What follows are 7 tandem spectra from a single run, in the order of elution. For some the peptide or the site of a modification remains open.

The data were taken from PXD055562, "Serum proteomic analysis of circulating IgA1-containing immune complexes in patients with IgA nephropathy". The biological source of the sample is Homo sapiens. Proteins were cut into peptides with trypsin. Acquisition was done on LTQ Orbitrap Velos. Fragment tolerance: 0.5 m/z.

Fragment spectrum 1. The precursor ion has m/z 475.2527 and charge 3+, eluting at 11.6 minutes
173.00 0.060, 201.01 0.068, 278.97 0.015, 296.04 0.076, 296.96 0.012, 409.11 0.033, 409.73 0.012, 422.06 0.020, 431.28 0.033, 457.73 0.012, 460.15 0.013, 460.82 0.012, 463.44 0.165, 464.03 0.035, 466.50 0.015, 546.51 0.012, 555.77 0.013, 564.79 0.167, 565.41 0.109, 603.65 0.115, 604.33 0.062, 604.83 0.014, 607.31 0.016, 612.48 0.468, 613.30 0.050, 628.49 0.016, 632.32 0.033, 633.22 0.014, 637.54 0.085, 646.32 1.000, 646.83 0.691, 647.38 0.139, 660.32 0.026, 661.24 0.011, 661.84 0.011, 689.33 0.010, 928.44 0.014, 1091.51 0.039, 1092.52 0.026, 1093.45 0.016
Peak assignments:
y2 +YN 296.04
y11^2+ 612.48
b2 +TV 201.01
b6 632.32
b11^2+ 564.79
b12^2+ +Y 646.32
b12^3+ 431.28
y10-17 1091.51
b12-18^2+ 637.54
a2 173.00
y11-17^2+ or y11-18^2+ 603.65
b6 iso1 633.22
y10-17 iso1 1092.52
Potential peptides:
1. TVDKSTGKPTLYN (confidence 99%)
Modified residues: none
Bond coverage: 4 of 12
Species: Homo sapiens

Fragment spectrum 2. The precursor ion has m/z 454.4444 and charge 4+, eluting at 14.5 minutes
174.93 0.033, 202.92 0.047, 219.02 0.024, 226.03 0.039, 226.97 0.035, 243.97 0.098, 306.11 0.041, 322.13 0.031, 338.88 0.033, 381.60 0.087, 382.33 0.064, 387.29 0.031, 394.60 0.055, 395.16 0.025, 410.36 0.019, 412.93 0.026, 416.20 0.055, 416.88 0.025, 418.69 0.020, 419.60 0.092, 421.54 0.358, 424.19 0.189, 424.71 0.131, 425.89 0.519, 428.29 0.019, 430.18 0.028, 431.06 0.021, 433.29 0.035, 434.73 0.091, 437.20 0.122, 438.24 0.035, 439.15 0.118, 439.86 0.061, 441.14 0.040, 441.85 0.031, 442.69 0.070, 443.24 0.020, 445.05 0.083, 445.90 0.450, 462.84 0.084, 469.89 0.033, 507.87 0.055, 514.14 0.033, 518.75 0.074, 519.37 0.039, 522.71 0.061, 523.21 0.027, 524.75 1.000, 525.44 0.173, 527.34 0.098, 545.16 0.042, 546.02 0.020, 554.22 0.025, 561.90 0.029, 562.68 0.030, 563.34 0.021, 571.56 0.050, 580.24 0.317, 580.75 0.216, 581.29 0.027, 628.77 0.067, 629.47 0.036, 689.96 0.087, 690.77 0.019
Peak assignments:
y2 +MR 306.11
y3 +M 437.20
y7^2+ 439.15
y10^3+ +KQH 424.19
y11^3+ +D 462.84
y12^3+ +W 524.75
b2 +DQ 243.97
b3 +W 430.18
b4 +D 545.16
b11^2+ 689.96
y9^3+ or y6^2+ 381.60
b8^2+ or b4-18 527.34
y3 iso1 438.24
b4 iso1 546.02
Potential peptides:
1. DQWDKQHDMGHMMR (confidence 99%)
Modified residues: none
Bond coverage: 6 of 13
Species: Homo sapiens

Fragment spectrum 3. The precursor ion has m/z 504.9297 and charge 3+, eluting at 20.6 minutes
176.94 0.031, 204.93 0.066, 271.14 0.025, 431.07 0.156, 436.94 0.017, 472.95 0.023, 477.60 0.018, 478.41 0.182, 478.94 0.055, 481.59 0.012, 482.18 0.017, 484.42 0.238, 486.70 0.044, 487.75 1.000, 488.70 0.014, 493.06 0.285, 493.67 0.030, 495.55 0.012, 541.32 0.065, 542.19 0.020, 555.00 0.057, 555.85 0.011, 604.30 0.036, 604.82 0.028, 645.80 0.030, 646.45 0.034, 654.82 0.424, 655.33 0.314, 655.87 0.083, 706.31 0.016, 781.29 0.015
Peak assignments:
y5 541.32
y5^2+ 271.14
y10^2+ 555.00
y11^2+ +V 604.30
y12^2+ +T 654.82
b2 +TC 204.93
b9^2+ 486.70
y12-18^2+ 645.80
y12-18^3+ 431.07
a2 176.94
y5 iso1 542.19
Potential peptides:
1. TCTVTHTDLPSPLK (confidence 80%)

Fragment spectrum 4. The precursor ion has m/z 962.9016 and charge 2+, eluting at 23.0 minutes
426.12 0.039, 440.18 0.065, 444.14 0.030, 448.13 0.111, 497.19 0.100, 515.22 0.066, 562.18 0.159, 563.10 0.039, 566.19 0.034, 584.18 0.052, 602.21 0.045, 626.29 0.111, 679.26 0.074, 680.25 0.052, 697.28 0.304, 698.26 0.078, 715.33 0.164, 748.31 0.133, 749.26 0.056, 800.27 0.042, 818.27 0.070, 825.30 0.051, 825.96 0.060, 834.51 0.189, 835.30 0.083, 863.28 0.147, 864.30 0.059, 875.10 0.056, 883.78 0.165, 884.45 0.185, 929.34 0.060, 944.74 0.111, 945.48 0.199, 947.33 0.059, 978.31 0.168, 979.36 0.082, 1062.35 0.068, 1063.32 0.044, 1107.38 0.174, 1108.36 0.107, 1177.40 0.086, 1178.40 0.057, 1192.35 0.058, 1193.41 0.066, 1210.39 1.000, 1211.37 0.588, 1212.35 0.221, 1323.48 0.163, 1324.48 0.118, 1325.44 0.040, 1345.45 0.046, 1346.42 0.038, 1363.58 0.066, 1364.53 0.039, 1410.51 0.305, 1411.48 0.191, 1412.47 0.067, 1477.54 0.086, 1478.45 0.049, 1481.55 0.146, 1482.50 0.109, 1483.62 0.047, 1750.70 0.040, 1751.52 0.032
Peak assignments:
y4 448.13
y5 +N 562.18
y6 +W 748.31
y7 +D 863.28
y8 +D 978.31
y9 +E 1107.38
y10 +C 1210.39
y11 +I 1323.48
y12 +S 1410.51
y13 +A 1481.55
y15^2+ +GE 834.51
y16^2+ +V 883.78
b5 444.14
b6 +A 515.22
b7 +S 602.21
b8 +I 715.33
b9 +C 818.27
b10 +E 947.33
b11 +D 1062.35
b12 +D 1177.40
b13 +W 1363.58
b14 +N 1477.54
b17 +SGE 1750.70
y10-18 1192.35
y10-17 1193.41
y15-18^2+ 825.30
b5-18 426.12
b6-18 497.19
b7-18 584.18
b8-18 697.28
b9-18 800.27
b10-18 929.34
b13-18 1345.45
y5 iso1 563.10
y6 iso1 749.26
y7 iso1 864.30
y8 iso1 979.36
b11 iso1 1063.32
y9 iso1 1108.36
b12 iso1 1178.40
y10 iso1 1211.37
y11 iso1 1324.48
b13-18 iso1 1346.42
b13 iso1 1364.53
y12 iso1 1411.48
b14 iso1 1478.45
y13 iso1 1482.50
b17 iso1 1751.52
Potential peptides:
1. SAVGEASICEDDWNSGER (confidence 99%)
Modified residues: none
Bond coverage: 13 of 17
Species: Homo sapiens

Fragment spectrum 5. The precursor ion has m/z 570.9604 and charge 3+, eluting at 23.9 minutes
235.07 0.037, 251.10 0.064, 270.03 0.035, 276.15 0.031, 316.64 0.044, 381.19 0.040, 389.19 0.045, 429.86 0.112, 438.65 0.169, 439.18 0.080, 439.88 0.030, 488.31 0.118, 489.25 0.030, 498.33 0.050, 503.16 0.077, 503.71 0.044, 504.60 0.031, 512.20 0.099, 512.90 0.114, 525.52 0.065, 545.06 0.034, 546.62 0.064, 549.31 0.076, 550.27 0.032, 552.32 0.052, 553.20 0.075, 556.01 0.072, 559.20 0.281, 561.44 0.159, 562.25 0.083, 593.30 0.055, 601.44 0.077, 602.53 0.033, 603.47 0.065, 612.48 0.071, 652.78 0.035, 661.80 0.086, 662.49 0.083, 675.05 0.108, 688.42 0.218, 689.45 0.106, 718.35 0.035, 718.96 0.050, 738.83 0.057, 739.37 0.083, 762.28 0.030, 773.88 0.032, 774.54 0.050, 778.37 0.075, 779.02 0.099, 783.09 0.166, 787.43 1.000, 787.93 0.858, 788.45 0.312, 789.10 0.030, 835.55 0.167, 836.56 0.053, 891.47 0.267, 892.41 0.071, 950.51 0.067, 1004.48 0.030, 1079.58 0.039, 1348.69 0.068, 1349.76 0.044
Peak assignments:
y2 +EK 276.15
y3 +L 389.19
y4 +V 488.31
y5 +I 601.44
y6 +S 688.42
y7 +F 835.55
y8 +D 950.51
y9 +E 1079.58
y12 +PGD 1348.69
y12^2+ 675.05
y13^2+ +K 739.37
y14^2+ +P 787.43
b2 +HP 235.07
b6^2+ 316.64
b7^2+ +E 381.19
b8^2+ +D 438.65
b9^2+ +F 512.20
b10^2+ +S 556.01
b11^2+ +I 612.48
b12^2+ +V 661.80
b13^2+ +L 718.35
b14^2+ +E 783.09
b8-18^2+ 429.86
y4 iso1 489.25
y5 iso1 602.53
y6 iso1 689.45
y7 iso1 836.56
y12 iso1 1349.76
Potential peptides:
1. HPKPGDEDFSIVLEK (confidence 99%)
Modified residues: none
Bond coverage: 12 of 14
Species: Homo sapiens

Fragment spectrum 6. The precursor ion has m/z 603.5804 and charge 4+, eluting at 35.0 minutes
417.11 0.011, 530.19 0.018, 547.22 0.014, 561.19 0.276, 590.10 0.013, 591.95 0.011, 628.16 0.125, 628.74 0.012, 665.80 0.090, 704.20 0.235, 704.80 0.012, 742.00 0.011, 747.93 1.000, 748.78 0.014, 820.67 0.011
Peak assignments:
y17^3+ 628.16
y18^3+ +I 665.80
y19^3+ +D 704.20
y20^3+ +M 747.93
Potential peptides:
1. AVMDINKPGPLFKPENGLLETK (confidence 85%)
Modified residues: none
Bond coverage: 4 of 21
Species: Homo sapiens

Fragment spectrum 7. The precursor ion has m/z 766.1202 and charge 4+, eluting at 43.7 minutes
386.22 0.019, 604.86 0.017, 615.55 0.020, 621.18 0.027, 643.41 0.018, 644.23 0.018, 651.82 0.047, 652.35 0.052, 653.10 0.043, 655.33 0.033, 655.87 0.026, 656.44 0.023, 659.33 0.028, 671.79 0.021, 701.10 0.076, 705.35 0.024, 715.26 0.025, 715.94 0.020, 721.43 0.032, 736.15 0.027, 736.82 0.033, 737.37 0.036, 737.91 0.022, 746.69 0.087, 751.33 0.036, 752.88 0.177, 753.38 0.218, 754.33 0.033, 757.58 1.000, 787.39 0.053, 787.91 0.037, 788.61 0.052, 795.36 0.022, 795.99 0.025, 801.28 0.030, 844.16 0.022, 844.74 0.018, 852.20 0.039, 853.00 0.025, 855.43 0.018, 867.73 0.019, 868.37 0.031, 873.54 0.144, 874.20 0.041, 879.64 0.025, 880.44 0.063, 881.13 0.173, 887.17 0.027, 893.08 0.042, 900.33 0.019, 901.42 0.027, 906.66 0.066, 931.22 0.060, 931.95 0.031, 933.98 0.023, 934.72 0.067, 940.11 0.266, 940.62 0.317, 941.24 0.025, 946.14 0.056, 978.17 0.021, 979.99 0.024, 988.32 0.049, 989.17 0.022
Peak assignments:
b6 643.41
b8 +EE 901.42
y25-18^3+ or y25-17^3+ 940.11
Potential peptides:
1. ILTVSEEEWNTGETYTCVVAHEALPNR (confidence 90%)
Modified residues: none
Bond coverage: 2 of 26
Species: Homo sapiens